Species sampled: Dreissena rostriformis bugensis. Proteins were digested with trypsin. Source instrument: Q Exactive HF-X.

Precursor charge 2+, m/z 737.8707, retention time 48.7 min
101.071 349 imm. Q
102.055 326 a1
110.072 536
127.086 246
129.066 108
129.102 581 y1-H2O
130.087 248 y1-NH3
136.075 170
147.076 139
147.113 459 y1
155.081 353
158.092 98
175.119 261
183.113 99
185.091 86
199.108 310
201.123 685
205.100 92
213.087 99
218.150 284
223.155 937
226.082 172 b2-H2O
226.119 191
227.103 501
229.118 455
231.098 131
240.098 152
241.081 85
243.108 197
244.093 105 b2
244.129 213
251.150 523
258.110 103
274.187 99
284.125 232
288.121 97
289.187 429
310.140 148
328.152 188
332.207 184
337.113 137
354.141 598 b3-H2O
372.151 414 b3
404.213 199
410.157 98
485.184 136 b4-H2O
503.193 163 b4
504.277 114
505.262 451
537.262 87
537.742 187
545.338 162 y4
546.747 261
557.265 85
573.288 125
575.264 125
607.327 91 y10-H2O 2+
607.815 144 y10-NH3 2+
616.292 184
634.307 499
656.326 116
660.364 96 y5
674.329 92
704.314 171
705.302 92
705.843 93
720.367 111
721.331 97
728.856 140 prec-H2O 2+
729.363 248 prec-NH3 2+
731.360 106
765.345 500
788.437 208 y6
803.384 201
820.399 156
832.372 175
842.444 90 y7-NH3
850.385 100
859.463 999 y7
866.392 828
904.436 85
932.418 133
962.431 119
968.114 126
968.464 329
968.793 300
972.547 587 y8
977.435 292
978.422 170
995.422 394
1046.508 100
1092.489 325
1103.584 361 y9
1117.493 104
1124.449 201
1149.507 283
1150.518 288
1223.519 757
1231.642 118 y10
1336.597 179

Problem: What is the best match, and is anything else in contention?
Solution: ENQMIAQDRLEK
Confidence in the match: secure, 99%